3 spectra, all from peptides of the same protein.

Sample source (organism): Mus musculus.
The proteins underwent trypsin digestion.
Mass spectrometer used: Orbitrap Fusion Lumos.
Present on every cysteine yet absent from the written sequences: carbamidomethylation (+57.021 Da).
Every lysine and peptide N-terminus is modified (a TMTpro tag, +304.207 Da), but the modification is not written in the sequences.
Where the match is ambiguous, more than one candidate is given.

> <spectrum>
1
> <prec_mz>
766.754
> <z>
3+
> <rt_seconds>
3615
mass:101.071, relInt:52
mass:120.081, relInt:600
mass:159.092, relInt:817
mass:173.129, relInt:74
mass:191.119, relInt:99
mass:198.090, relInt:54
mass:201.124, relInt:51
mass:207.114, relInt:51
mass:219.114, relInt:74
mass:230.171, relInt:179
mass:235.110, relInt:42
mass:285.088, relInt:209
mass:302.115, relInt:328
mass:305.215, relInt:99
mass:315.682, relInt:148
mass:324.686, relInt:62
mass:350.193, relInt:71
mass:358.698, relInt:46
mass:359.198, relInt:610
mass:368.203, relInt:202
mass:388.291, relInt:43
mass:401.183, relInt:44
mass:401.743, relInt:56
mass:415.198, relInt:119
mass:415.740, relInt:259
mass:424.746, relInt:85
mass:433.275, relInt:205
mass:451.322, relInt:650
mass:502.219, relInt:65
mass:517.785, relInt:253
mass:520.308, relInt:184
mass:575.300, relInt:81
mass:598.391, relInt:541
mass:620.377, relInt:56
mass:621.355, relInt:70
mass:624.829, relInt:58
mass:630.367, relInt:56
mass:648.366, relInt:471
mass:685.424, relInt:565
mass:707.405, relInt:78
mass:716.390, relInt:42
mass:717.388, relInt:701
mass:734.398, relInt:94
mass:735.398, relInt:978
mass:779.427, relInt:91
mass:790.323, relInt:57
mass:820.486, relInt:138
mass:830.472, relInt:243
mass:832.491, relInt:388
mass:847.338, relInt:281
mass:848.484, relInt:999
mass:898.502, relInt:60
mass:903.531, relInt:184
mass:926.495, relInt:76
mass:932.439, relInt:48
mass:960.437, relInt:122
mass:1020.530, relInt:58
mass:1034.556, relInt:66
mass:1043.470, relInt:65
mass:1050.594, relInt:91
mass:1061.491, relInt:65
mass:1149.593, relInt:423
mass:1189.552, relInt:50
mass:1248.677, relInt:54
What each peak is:
  848.484 b6+
  735.398 b5+
  159.092 imm(W)
  717.388 b5-H2O+
  451.322 y1+
  120.081 imm(F)
  685.424 y3+
  598.391 y2+
  648.366 b4+
  1149.593 b8+
  832.491 y4+
  302.115 int(WD)
  830.472 b6-H2O+
  433.275 b2+
  903.531 y5+
  520.308 b3+
  820.486 a6+
  415.198 int(LWD)
  191.119 int(FA-CO)
  305.215 whole tag
  1050.594 y6+
  707.405 a5+
  173.129 int(SL-CO)
  219.114 int(FA)
  1034.556 b7+
  101.071 imm(Q)
  207.114 int(FS-CO)
  201.124 int(SL)
  401.183 int(WDV)
  235.110 int(FS)
Suggested sequence: GASQSLWDVFAFSFK (0.99)

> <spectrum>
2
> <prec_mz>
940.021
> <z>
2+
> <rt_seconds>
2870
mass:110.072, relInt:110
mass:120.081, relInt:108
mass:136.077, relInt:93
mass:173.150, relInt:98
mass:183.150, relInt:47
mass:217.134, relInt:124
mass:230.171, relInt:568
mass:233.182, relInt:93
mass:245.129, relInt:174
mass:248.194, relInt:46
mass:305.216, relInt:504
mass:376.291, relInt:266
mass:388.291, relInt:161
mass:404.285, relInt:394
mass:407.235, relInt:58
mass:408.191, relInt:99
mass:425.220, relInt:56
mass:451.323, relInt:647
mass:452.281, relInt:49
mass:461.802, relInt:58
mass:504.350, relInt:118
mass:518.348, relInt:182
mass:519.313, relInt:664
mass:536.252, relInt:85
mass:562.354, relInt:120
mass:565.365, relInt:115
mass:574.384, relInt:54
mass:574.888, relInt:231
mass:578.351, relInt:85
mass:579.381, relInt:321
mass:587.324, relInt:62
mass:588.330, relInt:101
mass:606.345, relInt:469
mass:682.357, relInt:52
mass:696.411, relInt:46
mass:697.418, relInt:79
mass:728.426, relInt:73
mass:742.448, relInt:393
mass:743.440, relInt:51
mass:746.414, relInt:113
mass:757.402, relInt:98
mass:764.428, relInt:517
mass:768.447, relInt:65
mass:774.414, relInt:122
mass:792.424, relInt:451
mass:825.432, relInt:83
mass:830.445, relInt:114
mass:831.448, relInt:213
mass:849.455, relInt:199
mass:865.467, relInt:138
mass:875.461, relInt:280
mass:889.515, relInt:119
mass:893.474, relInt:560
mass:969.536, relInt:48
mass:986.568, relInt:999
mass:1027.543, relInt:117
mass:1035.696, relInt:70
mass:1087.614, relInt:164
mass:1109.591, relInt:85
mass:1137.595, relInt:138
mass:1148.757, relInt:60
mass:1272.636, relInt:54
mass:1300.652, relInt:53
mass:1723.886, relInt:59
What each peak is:
  986.568 y5+
  519.313 b2+
  451.323 y1+
  893.474 b5+
  764.428 a4+
  305.216 whole tag
  606.345 b3+
  792.424 b4+
  404.285 b1+
  742.448 y3+
  579.381 y2+
  875.461 b5-H2O+
  376.291 a1+
  245.129 int(PF)
  1087.614 y6+
  1137.595 b7+
  217.134 int(PF-CO)
  774.414 b4-H2O+
  562.354 y2-NH3+
  889.515 y4+
  120.081 imm(F)
  588.330 b3-H2O+
  408.191 int(PFY)
  136.077 imm(Y)
  536.252 int(PFYQ)
  578.351 a3+
  1300.652 b8+
  969.536 y5-NH3+
Suggested sequence: VDSWTPFYQK (0.99)

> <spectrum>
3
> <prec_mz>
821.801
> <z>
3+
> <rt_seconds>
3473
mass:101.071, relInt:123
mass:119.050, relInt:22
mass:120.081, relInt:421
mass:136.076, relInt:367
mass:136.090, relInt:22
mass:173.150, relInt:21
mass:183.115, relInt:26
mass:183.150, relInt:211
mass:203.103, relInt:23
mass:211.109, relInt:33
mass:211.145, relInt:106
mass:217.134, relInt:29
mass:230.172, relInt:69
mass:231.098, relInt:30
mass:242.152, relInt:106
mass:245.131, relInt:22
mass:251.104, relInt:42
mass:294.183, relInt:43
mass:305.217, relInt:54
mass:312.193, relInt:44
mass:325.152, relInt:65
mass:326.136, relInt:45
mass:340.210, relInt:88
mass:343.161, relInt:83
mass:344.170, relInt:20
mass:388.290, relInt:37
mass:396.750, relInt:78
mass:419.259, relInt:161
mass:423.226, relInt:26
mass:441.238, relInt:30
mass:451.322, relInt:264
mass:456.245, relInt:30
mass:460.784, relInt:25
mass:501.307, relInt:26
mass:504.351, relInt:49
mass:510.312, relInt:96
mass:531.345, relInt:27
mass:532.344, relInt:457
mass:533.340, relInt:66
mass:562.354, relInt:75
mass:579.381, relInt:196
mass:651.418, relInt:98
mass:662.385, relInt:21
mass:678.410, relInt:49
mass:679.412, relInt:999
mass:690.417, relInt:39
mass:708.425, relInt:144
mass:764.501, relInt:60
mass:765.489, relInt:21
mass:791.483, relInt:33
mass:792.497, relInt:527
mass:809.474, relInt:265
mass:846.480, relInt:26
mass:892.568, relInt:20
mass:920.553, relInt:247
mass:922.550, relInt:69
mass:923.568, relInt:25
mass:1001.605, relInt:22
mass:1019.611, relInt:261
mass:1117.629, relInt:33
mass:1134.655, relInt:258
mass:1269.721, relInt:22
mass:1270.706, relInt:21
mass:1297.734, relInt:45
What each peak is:
  679.412 b3+
  792.497 b4+
  532.344 b2+
  120.081 imm(F)
  136.076 imm(Y)
  809.474 y4+
  451.322 y1+
  1134.655 b7+
  920.553 b5+
  183.150 int(PL-CO)
  579.381 y2+
  419.259 b1+
  708.425 y3+
  101.071 imm(Q)
  242.152 int(IQ)
  211.145 int(PL)
  651.418 a3+
  510.312 y6++
  343.161 int(QVD)
  562.354 y2-NH3+
  922.550 y5+
  764.501 a4+
  305.217 whole tag
  504.351 a2+
  312.193 int(PLT)
  294.183 int(PLT-H2O)
  690.417 y3-H2O+
  1117.629 b7-NH3+
  456.245 int(IQVD)
  231.098 int(TE)
  441.238 int(PLTE)
  217.134 int(FP-CO)
  501.307 y6-H2O++
  203.103 int(TE-CO)
  1001.605 b6-H2O+
  245.131 int(FP)
  662.385 b3-NH3+
Suggested sequence: NLFIQVDYFPLTEQK (0.99)

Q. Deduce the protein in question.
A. Contactin-associated protein 1 (Cntnap1, O54991).

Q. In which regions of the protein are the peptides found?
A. VDSWTPFYQK (109-118), GASQSLWDVFAFSFK (191-205), NLFIQVDYFPLTEQK (1155-1169).

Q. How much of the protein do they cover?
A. 40 of its 1385 residues (3%).